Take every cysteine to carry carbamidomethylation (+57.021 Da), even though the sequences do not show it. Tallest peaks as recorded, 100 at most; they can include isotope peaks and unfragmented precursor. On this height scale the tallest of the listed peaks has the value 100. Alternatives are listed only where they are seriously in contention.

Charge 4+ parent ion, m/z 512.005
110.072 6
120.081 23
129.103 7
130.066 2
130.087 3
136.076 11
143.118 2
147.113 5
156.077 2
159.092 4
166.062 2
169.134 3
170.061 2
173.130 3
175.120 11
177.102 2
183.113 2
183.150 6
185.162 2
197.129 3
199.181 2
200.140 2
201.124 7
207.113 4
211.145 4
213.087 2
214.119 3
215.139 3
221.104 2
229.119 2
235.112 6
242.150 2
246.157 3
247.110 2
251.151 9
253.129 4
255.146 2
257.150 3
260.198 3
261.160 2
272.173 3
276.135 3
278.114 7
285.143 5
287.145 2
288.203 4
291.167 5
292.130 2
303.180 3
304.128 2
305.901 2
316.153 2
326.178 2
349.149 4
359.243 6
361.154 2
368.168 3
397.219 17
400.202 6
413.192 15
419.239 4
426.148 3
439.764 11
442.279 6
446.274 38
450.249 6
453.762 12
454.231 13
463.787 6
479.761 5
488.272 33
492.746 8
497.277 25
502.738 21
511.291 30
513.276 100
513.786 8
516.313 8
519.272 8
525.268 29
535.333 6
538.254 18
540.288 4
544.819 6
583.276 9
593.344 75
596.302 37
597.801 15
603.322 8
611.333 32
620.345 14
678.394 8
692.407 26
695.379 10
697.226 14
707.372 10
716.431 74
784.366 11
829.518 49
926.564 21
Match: LHN[Deamidated]DLIHCAFQVAAYGSK
Chance of being right: 0.95
Runners-up: none
Molecular formula: C91H137N25O27S
Monoisotopic mass: 2043.9836 Da
Intensity explained: 20%
Neutral mass: 2043.991 Da
Stretches of unproven order: L1-H2, N3-I6, H7-C8, F10-Q11, G16-S17
Peak labels: y1 (147.113), y3 (291.167), y4 (454.231), y5 (525.268), y6 (596.302), y7 (695.379), b2 (251.151), b6 (707.372), b8²⁺ (502.738), b9²⁺ (538.254), y1-H2O (129.103), y1-NH3 (130.087), b3-NH3 (349.149), int(VAA) (242.150), int(AYG) (292.130), imm H (110.072), imm F (120.081), imm Y (136.076)

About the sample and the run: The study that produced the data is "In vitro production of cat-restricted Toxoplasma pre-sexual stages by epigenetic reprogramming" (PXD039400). Species listed for the study: Homo sapiens and Toxoplasma gondii RH. Recorded for this sample: strain: RH AP2XII-1 mAID / AP2XI-2 mAID; material: infected human foreskin fibroblast cells; genotype: AP2XII-1 and AP2XI-2 conditional double knockdown (auxin-inducible degron); treatment: indole-3-acetic acid (AP2 depletion); time: 48 h; medium: DMEM with 10% fetal bovine serum. The protease here was trypsin. Spectrometer: Q Exactive HF.